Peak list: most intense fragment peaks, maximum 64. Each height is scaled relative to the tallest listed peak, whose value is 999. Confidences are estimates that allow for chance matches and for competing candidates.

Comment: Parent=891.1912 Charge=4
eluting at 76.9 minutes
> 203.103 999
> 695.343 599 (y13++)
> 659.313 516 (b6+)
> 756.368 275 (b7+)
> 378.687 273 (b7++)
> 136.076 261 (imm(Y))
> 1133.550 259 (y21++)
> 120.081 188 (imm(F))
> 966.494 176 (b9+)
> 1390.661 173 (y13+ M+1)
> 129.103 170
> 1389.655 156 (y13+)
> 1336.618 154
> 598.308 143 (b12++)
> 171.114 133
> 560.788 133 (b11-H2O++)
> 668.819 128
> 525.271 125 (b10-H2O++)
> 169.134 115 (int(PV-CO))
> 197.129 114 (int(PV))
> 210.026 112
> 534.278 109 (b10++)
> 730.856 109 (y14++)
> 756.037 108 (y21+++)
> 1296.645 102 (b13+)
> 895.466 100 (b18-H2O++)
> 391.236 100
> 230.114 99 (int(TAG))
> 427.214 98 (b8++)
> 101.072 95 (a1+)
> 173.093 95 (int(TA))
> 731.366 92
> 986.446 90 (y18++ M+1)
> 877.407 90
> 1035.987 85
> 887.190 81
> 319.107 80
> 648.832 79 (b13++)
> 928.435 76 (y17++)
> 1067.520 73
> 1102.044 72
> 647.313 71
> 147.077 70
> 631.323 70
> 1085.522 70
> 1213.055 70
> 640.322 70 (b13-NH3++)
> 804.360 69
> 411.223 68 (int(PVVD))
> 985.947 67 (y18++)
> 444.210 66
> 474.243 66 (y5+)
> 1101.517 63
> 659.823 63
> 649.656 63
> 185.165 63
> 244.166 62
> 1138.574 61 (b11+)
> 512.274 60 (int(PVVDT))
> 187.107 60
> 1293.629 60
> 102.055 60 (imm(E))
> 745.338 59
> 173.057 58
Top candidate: QRSESAPPITAGTPVVDTFM[+15.9949]APPSYDDIKANGGR
P(correct): 0.90
Competing matches: n/a
Modified residues: oxidation on M20
Formula: C153H241N43O53S
Precursor error: +4.2 ppm
Bonds covered: 13 of 33
Precursor neutral mass: 3560.736 Da
Order not shown by the fragments: Q1-A6, P14-V16, T18-M20, P22-K29, A30-R34

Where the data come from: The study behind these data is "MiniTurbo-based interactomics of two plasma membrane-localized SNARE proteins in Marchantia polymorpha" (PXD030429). Taxon: Marchantia polymorpha. Protease used: trypsin. MS instrument: Q Exactive | fragmentation: HCD.